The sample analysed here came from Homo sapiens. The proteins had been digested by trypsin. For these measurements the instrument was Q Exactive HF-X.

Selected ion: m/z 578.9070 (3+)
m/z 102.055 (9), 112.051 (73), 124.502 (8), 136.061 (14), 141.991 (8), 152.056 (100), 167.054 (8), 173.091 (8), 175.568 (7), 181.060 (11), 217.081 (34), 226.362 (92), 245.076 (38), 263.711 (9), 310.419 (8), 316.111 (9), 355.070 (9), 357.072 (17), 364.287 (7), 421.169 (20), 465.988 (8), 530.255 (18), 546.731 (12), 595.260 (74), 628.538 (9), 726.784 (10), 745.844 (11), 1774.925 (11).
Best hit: DEATEPGDQENKPC[Methylthio]R
Conf.: high, 90%
Runners-up: none in contention
Mods: methylthio (MMTS) blocking on C14
Formula: C67H107N21O29S2
Calculated monoisotopic mass: 1733.6985 Da
Mass error: +0.4 ppm
Explained intensity: 30%
Source protein: Huntingtin (HTT, P42858)
Position in protein: 651-665
Annotation: imm E = 102.055, a2 = 217.081, b2 = 245.076, b3 = 316.111, y3 = 421.169, y9++ = 546.731, y10++ = 595.260